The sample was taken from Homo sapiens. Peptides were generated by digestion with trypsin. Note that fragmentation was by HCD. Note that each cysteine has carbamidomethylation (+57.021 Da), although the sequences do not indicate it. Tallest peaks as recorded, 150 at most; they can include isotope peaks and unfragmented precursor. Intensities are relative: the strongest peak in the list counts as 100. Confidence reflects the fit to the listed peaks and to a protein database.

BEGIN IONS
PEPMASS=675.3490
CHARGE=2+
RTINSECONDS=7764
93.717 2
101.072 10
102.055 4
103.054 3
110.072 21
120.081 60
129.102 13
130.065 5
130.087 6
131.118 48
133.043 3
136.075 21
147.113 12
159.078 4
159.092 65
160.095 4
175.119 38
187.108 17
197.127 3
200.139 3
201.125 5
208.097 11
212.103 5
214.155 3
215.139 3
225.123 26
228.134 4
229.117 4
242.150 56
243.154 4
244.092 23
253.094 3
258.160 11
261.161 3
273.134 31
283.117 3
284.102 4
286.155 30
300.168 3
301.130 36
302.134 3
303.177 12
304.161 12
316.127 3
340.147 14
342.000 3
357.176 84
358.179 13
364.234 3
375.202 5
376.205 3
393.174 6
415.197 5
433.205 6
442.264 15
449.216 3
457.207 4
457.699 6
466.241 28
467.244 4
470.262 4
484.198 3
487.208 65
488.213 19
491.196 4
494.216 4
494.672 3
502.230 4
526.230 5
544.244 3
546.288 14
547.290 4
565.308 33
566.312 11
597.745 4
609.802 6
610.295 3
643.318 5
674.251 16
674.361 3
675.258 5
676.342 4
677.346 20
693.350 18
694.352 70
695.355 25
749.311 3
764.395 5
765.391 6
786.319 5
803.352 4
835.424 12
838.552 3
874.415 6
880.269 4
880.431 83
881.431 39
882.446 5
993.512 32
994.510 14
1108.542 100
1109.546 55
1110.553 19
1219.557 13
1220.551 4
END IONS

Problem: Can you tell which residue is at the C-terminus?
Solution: The residue is arginine (R).

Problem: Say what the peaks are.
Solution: y1+ 175.119, y2+ 303.177, y3+ 466.241, y4+ 565.308, y5+ 694.352, y6+ 880.431, y7+ 993.512, y8+ 1108.542, b2+ 242.150, b3+ 357.176, b4+ 470.262, y2-NH3+ 286.155, y3-NH3+ 449.216, y9-H2O++ 609.802, y9-NH3++ 610.295, b2-NH3+ 225.123, b3-NH3+ 340.147, a2+ 214.155, a4+ 442.264, int. DL-CO 201.125, int. DL 229.117, int. QD 244.092, int. LW 300.168, int. WE 316.127, int. DLW 415.197, int. DLWE 544.244, immonium Q 101.072, immonium E 102.055, immonium Y 136.075, immonium W 159.092, immonium W M+1 160.095, b2+ M+1 243.154, b3+ M+1 358.179, y3+ M+1 467.244, y4+ M+1 566.312, y5+ M+1 695.355, y6+ M+1 881.431, y7+ M+1 994.510, y8+ M+1 1109.546, y8+ M+2 1110.553

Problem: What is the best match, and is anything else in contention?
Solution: LQDLWEVYQR (prob. 0.99)

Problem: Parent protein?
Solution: FYVE, RhoGEF and PH domain-containing protein 2 (FGD2, Q7Z6J4), residues 297 to 306.